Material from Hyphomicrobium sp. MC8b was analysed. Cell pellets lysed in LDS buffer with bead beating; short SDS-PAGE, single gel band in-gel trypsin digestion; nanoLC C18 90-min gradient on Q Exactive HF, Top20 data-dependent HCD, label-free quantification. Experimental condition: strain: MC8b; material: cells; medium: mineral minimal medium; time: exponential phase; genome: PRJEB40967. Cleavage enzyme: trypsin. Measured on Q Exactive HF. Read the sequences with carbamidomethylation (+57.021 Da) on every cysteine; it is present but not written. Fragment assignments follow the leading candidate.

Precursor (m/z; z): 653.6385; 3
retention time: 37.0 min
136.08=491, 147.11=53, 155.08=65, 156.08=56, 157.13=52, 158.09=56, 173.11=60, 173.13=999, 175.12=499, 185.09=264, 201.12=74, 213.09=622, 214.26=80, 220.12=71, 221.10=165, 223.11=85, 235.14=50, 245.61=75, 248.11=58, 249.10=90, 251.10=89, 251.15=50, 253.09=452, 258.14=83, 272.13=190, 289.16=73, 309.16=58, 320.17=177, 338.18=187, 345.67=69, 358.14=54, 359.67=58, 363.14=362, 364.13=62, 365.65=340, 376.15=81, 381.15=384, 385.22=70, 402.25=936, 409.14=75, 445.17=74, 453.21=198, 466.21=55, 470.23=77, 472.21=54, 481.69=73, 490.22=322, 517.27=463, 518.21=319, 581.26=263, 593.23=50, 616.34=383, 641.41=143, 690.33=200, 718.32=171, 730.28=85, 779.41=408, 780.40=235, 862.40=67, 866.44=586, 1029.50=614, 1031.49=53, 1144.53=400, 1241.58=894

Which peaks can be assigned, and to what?
136.08 = immonium Y, 158.09 = y1-NH3, 173.13 = a2, 175.12 = y1, 185.09 = internal PD-CO, 201.12 = b2, 213.09 = internal PD, 223.11 = internal YS-CO, 251.10 = internal YS, 251.15 = internal LH, 253.09 = internal HD, 272.13 = y2-NH3, 289.16 = y2, 320.17 = b3-H2O, 338.18 = b3, 359.67 = b6^2, 376.15 = internal PDY, 381.15 = internal HDQ, 385.22 = y3-NH3, 402.25 = y3, 453.21 = b4, 517.27 = y4, 518.21 = internal HDQH, 581.26 = b5, 616.34 = y5, 690.33 = a6, 718.32 = b6, 779.41 = y6, 866.44 = y7, 1029.50 = y8, 1144.53 = y9, 1241.58 = y10

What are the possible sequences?
SLHDQHPDYSYVDLNR - confident

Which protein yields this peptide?
Aspartyl/glutamyl-tRNA(Asn/Gln) amidotransferase subunit B (gatB, A0A1I7N123, Hyphomicrobium facile), residues 150 to 165; the same sequence is also encoded elsewhere (other genes: 1).

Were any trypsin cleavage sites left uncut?
There are none.

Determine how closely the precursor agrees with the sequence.
The theoretical m/z is 653.6379, which gives an error of +0.9 ppm.

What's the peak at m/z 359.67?
m/z 359.67 is due to b6^2, that is, the first 6 residues (SLHDQH), charge 2+.